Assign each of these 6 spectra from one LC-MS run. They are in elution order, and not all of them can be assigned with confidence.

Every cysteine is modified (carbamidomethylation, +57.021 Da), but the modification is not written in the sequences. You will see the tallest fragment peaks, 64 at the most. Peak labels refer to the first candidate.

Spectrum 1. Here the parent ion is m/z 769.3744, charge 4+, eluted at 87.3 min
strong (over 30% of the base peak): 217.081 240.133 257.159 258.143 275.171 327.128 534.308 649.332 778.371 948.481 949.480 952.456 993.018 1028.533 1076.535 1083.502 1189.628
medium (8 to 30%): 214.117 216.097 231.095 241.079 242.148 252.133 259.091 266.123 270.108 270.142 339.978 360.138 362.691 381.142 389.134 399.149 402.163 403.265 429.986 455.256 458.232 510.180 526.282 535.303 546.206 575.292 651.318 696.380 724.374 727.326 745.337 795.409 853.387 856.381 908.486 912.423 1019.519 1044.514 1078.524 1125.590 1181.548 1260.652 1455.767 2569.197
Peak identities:
y2 +QK: 275.171
y3 +K: 403.265
y4 +M: 534.308
y5 +D: 649.332
y6 +E: 778.371
y8 +GL: 948.481
y9 +A: 1019.519
y10 +G: 1076.535
y11 +L: 1189.628
y12 +A: 1260.652
b2 +DT: 217.081
b4 +QG: 402.163
y2-H2O: 257.159
y2-NH3: 258.143
b3-H2O: 327.128
internal TE: 231.095
internal EE-H2O: 241.079
internal ALG: 242.148
internal APT-H2O: 252.133
internal EE: 259.091
internal GHA: 266.123
internal APT: 270.142
internal TEE: 360.138
y8 isotope: 949.480
Shortlist:
#1 DTQGTEEEKAPTALFGHALGAGLEDMKQK at M+2: 85%
PTMs: none
Formula: C131H210N36O47S
Calculated monoisotopic mass: 3071.4870 Da
Backbone bonds with an ion: 12 of 28
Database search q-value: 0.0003

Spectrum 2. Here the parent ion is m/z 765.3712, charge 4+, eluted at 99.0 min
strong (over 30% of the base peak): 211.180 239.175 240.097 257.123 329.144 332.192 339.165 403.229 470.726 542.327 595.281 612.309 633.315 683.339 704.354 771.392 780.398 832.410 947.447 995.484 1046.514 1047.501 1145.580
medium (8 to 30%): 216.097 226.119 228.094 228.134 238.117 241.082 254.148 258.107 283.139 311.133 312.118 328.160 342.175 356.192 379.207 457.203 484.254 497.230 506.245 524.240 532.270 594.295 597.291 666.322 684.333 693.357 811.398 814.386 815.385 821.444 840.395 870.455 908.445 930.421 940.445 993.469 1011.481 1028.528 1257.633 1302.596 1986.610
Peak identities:
y3 +GQK: 332.192
y4 +A: 403.229
y5 +E: 532.270
y6 +T: 633.315
y7 +A: 704.354
y8 +Q: 832.410
y9 +D: 947.447
y10 +V: 1046.514
y11 +V: 1145.580
y15 2+: 780.398
b2 +QQ: 257.123
b3 +V: 356.192
b4 +Q: 484.254
b6 +GA: 612.309
b7 +A: 683.339
b8 +Q: 811.398
b9 +E: 940.445
b10 +A: 1011.481
y8-NH3: 815.385
y9-NH3: 930.421
y15-H2O 2+: 771.392
b2-NH3: 240.097
b3-NH3: 339.165
b5-NH3: 524.240
b6-H2O: 594.295
b6-NH3: 595.281
b7-NH3: 666.322
b10-H2O: 993.469
internal AGS: 216.097
internal QV: 228.134
internal QE: 258.107
internal AQE-H2O: 311.133
internal AQQ: 328.160
internal AQE: 329.144
Shortlist:
#1 QQVQGAAQEAVTAAGSSAQQVVDQATEAGQK at M+2: 70%
#2 QQVQGAAQEAVTAAGSSAQ(deam)QVVDQATEAGQK at M+1: 15%
#3 QQVQGAAQEAVTAAGSSAQQ(deam)VVDQATEAGQK at M+1: 15%

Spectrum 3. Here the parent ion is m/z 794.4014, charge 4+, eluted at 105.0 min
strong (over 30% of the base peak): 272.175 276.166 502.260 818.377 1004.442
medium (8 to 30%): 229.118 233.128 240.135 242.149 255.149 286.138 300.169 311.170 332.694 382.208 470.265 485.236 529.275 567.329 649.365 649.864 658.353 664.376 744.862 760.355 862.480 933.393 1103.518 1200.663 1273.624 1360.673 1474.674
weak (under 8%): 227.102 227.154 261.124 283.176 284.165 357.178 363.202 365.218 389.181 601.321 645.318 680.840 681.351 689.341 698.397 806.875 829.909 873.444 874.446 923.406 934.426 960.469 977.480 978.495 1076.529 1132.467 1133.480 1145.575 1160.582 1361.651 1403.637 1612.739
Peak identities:
y2 +TR: 276.166
y4 +PE: 502.260
y5 +V: 601.321
y6 +G: 658.353
y7 +C: 818.377
y8 +D: 933.393
y9 +A: 1004.442
y10 +V: 1103.518
y12 +GL: 1273.624
b2 +WL: 300.169
y4-NH3: 485.236
a2: 272.175
internal PE: 227.102
internal PAA: 240.135
internal QL: 242.149
internal VAD: 286.138
internal PAAA: 311.170
internal PAAAA: 382.208
internal PAAAAF: 529.275
Shortlist:
#1 WLPAAAAFPVHDPASGAQLGLVADCGVPETR at M+1: 85%
PTMs: only the fixed ones
Formula: C142H217N39O42S
Calculated monoisotopic mass: 3172.5764 Da
Backbone bonds with an ion: 10 of 30
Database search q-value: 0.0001

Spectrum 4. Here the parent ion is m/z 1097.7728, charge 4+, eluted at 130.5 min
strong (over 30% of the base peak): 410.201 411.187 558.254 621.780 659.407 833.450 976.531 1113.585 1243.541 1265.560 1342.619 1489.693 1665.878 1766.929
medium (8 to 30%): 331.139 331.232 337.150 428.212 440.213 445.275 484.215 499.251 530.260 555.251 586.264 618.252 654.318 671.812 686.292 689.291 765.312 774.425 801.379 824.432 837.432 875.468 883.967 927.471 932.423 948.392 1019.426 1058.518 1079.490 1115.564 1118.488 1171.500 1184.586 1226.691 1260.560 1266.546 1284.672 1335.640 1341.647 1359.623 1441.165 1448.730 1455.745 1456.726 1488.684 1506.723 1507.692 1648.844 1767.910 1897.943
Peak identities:
y3 +LAK: 331.232
y4 +N: 445.275
y6 +TL: 659.407
y7 +D: 774.425
y8 +T: 875.468
y9 +T: 976.531
y10 +H: 1113.585
y11 +L: 1226.691
y13 +ND: 1455.745
y15 +PI: 1665.878
y15 2+: 833.450
y16 +T: 1766.929
y16 2+: 883.967
y17 +M: 1897.943
y19 2+ +SM: 1058.518
y24 2+: 1341.647
b4: 428.212
b12: 1260.560
b13 +V: 1359.623
b14 +F: 1506.723
y15-NH3: 1648.844
y15-H2O 2+: 824.432
b4-H2O: 410.201
b4-NH3: 411.187
b5-NH3: 558.254
b6-NH3: 689.291
b11-H2O: 1171.500
b11-H2O 2+: 586.264
b12-NH3: 1243.541
b12-H2O 2+: 621.780
b13-NH3: 1342.619
b13-NH3 2+: 671.812
b14-H2O: 1488.684
b14-NH3: 1489.693
internal PIND: 440.213
internal PTSSMN: 618.252
Shortlist:
#1 QIADFMASTSHAVFPTSSMNFSMMTPINDLHTTDTLNLAK at M+2: 65%
#2 QIADFMASTSHAVFPTSSMN(deam)FSMMTPINDLHTTDTLNLAK at M+1: 25%

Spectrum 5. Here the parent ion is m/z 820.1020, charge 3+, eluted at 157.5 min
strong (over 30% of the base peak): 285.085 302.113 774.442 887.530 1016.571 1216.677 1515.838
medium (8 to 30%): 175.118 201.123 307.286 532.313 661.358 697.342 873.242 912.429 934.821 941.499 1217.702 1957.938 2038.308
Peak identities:
y1 +R: 175.118
y4 +QTK: 532.313
y5 +E: 661.358
y6 +I: 774.442
y7 +L: 887.530
y8 +E: 1016.571
y10 +TV: 1216.677
y13 +GEL: 1515.838
b2 +WD: 302.113
internal LS: 201.123
Shortlist:
#1 WDLSAQQIGELTVELIEQTKR at M+1: 80%
#2 WDLSAQ(deam)QIGELTVELIEQTKR: 5%

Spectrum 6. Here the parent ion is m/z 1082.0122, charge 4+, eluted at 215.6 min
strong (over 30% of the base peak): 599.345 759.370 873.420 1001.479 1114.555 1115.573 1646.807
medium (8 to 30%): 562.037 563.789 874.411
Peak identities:
y5: 599.345
y6 +C: 759.370
y7 +N: 873.420
y8 +Q: 1001.479
y9 +I: 1114.555
b14: 1646.807
Shortlist:
#1 FLGPEIFFHPEFANPDFMESISDVVDEVIQNCPIDVR at M+2: 45%
#2 FLGPEIFFHPEFAN(deam)PDFMESISDVVDEVIQNCPIDVR at M+1: 15%

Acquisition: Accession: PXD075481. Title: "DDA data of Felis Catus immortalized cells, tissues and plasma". The sample was taken from Felis catus. Experimental condition: material: brain tissue; health: healthy. Digestion of the proteins employed trypsin. Instrument: Q Exactive HF, HCD.